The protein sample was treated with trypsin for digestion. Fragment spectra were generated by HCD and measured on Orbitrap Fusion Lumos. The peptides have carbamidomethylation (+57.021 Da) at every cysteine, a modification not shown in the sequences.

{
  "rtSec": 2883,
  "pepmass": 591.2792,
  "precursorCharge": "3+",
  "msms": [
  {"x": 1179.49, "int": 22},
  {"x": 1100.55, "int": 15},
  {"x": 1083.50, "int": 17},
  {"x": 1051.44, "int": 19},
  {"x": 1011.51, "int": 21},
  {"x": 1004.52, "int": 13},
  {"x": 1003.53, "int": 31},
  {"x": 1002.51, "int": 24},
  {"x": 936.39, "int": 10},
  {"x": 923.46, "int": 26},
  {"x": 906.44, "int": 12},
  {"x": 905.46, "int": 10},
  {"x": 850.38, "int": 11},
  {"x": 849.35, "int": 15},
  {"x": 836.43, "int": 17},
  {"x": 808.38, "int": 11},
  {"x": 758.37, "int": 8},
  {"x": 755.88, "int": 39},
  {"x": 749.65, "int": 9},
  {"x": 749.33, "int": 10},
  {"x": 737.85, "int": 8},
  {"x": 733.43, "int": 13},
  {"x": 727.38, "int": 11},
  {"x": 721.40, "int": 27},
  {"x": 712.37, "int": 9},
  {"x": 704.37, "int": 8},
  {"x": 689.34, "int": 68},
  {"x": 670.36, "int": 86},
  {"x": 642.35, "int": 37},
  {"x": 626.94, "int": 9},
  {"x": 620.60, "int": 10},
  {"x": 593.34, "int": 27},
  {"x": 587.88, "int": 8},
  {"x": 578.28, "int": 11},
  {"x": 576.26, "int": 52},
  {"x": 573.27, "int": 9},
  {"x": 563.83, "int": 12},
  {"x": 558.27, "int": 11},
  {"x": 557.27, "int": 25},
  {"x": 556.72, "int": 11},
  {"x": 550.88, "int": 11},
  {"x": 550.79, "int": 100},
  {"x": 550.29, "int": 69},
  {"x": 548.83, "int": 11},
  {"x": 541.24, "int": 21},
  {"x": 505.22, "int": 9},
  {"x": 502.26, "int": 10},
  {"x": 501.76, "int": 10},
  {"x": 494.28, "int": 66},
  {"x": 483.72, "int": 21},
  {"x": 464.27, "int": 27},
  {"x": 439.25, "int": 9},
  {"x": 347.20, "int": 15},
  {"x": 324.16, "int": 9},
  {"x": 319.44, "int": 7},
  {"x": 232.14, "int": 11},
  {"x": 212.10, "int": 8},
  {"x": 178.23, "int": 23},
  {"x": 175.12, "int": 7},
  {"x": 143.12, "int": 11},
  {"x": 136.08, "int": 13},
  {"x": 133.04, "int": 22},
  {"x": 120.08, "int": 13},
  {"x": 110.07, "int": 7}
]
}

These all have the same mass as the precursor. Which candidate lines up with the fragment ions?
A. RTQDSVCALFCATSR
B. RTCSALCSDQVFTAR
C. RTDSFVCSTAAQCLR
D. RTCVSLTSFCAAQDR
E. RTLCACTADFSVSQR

It's B: RTCSALCSDQVFTAR. Number of matched b and y ions: 2 for A, 16 for B, 3 for C, 3 for D and 2 for E.

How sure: 99%
Peak annotations:
175.12 → y1+
347.20 → y3+
494.28 → y4+
593.34 → y5+
721.40 → y6+
836.43 → y7+
923.46 → y8+
1083.50 → y9+
808.38 → y14++
505.22 → b4+
576.26 → b5+
689.34 → b6+
849.35 → b7+
936.39 → b8+
1051.44 → b9+
1179.49 → b10+
704.37 → y6-NH3+
905.46 → y8-H2O+
906.44 → y8-NH3+
749.33 → y13-NH3++
120.08 → imm. F
133.04 → imm. C(cam)